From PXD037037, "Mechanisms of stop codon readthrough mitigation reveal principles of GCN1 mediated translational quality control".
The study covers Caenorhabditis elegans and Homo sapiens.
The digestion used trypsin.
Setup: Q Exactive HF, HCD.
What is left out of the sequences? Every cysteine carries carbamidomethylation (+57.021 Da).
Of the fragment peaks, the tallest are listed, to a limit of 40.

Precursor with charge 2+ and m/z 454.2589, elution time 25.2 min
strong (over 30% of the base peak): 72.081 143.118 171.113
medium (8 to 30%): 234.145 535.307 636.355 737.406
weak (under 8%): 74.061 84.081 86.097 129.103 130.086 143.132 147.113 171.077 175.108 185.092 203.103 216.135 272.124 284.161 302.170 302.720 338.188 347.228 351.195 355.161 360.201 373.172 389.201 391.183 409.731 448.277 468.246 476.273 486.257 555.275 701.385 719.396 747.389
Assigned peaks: 147.113: y1 | 234.145: y2 | 347.228: y3 | 448.277: y4 | 535.307: y5 | 636.355: y6 | 737.406: y7 | 171.113: b2 | 129.103: y1-H2O | 130.086: y1-NH3 | 216.135: y2-H2O | 719.396: y7-H2O | 360.201: y7-H2O++ | 409.731: y8-H2O++ | 143.118: a2 | 175.108: int. TT-CO | 185.092: int. TT-H2O | 203.103: int. TT | 284.161: int. VTT-H2O | 302.170: int. VTT | 389.201: int. VTTS | 391.183: int. TTST | 72.081: imm. V | 74.061: imm. T | 84.081: imm. K-NH3 | 86.097: imm. L/I
Rank 1: AVTTSTLSK, probability 0.99
Mods: none
Chemical formula: C38H70N10O15
Mass error: +1.1 ppm
Intensity explained: 88%
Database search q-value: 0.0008
Protein: Large ribosomal subunit protein eL28 (rpl-28, Q21930)
Protein's organism: Caenorhabditis elegans
Precursor neutral mass: 906.503 Da
Residues the ladder does not order: A1-V2